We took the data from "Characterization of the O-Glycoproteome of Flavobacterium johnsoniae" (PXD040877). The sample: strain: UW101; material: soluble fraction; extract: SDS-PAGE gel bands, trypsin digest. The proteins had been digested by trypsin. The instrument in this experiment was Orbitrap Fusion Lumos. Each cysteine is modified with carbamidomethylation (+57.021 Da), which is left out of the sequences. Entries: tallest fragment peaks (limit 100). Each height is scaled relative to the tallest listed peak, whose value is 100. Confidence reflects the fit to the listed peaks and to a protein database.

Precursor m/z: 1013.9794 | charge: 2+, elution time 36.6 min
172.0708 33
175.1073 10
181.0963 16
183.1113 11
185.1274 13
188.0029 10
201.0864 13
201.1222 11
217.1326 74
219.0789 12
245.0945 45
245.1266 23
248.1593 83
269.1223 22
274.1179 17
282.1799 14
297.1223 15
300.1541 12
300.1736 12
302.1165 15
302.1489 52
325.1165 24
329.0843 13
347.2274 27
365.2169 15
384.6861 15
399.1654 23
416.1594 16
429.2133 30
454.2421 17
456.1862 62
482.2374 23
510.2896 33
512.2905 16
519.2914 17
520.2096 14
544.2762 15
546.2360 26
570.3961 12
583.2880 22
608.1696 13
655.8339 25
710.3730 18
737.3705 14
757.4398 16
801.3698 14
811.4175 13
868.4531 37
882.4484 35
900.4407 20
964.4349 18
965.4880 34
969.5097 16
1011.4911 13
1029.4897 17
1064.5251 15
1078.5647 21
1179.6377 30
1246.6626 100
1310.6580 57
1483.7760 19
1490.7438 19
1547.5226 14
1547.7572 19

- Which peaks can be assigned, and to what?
  1246.6626 is y12-CH4SO+ | 248.1593 is y2+ | 456.1862 is b5-NH3+ | 1310.6580 is y12+ | 302.1489 is int PFG | 882.4484 is y8+ | 965.4880 is y9-CH4SO+ | 510.2896 is y4+ | 172.0708 is b2+ | 429.2133 is int M(ox)PAL | 347.2274 is y3+ | 546.2360 is int PFGPM(ox) | 655.8339 is y12++ | 399.1654 is b4-NH3+ | 269.1223 is b3+ | 1490.7438 is y14-CH4SO+ | 710.3730 is y6+ | 1029.4897 is y9+ | 302.1165 is int GPM(ox) | 282.1799 is int PAL | 811.4175 is y7+

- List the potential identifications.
  GNPFGPM(ox)PALM(ox)ATAEYVTK
Probability correct: 0.99
Close rivals: none

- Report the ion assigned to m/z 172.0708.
  For m/z 172.0708, the assignment is b2+: the first 2 residues (GN), charge 1+.